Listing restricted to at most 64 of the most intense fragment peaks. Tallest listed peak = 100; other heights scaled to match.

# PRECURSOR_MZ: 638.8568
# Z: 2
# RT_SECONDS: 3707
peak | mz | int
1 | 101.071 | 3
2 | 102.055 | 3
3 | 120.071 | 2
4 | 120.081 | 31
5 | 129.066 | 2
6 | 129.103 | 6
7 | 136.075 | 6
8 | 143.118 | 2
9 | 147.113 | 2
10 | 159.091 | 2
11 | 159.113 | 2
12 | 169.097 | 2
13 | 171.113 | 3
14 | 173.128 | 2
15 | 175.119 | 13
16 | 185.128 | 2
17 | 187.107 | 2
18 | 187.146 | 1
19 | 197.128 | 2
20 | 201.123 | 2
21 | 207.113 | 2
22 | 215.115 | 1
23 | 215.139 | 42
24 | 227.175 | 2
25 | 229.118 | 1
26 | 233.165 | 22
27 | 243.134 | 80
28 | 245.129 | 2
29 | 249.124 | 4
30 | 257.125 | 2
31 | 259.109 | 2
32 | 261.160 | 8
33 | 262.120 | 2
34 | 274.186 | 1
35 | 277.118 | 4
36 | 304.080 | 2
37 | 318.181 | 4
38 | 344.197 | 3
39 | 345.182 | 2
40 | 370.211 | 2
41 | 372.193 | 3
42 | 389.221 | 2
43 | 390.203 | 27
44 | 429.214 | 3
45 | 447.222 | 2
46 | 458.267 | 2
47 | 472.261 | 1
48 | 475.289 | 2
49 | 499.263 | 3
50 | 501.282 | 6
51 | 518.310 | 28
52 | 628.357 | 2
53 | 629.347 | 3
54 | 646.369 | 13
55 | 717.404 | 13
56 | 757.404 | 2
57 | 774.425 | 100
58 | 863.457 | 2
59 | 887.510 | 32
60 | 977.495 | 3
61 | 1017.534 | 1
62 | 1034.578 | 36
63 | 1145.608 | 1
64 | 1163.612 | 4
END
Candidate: IEFLGAQPFVR
Confidence: confident
Bonds covered: 9 of 10
Fragment ions: 175.119 y1, 274.186 y2, 518.310 y4, 646.369 y5, 717.404 y6, 774.425 y7, 887.510 y8, 1034.578 y9, 1163.612 y10, 243.134 b2, 390.203 b3, 501.282 y4-17, 629.347 y5-17, 757.404 y7-17, 1145.608 y10-18, 372.193 b3-18, 215.139 a2, 129.066 GA internal, 143.118 LG-28 internal, 171.113 LG internal, 233.165 FL-28 internal, 245.129 PF internal, 249.124 EF-28 internal, 257.125 GAQ internal, 259.109 EF-18 internal, 261.160 FL internal, 277.118 EF internal, 318.181 FLG internal, 344.197 PFV internal, 370.211 LGAQ internal, 389.221 FLGA internal, 447.222 EFLG internal, 101.071 imm Q, 102.055 imm E, 120.081 imm F

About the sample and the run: Source organism: Maribacter sp. MAR_2009_72. The sample: strain: MAR_2009_72 (DSM 29384); material: cells; medium: HaHa_100V with 0.3 g/L casamino acids; treatment: galactose; dose: 2 g/L; time: harvest at OD600 0.25. Proteolytic enzyme: trypsin. Instrument: Q Exactive HF (fragmentation by HCD).